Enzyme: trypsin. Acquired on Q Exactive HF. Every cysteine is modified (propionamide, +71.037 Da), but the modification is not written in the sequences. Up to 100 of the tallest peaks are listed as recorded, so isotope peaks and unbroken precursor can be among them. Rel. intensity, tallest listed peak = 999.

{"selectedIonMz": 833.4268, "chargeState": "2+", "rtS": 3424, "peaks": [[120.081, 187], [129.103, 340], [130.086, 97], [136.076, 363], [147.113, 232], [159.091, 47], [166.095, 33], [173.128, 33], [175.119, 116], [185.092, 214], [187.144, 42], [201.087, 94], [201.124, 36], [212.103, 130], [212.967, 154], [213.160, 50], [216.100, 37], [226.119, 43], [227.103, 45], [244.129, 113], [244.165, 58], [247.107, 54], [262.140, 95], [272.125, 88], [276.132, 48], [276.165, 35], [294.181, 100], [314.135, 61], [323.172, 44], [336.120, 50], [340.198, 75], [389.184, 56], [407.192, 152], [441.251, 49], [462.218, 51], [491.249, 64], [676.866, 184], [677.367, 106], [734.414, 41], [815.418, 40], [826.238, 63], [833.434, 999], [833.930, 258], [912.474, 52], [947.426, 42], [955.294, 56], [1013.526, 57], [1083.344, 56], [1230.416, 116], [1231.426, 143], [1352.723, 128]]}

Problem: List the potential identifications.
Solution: {"[Acetyl]-AAEPNKTEIQTFFK": "high"}

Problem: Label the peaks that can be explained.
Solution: imm(F) 120.081 | y1-H2O 129.103 | y1-NH3 130.086 | y1 147.113 | b2 185.092 | y2 294.181 | b3 314.135 | int. PNK 340.198 | y3 441.251 | y11++ 676.866 | y11++ isotope 677.367 | p++ 833.434 | p++ isotope 833.930 | y8 1013.526 | y11 1352.723